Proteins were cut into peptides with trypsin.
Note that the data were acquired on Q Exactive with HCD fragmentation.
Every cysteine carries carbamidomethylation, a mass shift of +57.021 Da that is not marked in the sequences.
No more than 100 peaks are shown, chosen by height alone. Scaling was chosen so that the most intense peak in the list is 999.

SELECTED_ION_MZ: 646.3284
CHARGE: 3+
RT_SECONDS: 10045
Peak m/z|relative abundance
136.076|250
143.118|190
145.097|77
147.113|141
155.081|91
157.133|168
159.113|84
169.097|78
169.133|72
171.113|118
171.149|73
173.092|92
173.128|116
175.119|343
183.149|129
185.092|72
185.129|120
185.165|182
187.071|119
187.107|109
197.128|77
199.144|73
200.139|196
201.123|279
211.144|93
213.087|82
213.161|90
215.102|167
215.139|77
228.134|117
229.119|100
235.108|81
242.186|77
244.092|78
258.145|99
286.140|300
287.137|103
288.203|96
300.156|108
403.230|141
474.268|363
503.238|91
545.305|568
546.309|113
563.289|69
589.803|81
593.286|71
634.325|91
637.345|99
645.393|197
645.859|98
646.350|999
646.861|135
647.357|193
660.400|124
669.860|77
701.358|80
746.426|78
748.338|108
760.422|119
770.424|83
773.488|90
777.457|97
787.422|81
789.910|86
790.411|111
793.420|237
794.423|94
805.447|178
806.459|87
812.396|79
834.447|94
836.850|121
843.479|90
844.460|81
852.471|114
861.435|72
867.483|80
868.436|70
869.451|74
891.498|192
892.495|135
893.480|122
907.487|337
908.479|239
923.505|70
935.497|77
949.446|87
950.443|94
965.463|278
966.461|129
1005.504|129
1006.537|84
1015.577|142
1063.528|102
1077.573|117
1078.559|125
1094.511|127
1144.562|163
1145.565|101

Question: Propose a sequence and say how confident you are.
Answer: IKGPFGGSVEGDFTAAVER, probability 99%

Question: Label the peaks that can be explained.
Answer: 175.119: y1; 403.230: y3; 474.268: y4; 545.305: y5; 793.420: y7; 965.463: y9; 1094.511: y10; 242.186: b2; 843.479: b9; 1144.562: b12; 287.137: y2-NH3; 286.140: int(VEG); 300.156: int(AVE); 546.309: y5 13C; 794.423: y7 13C; 966.461: y9 13C; 1145.565: b12 13C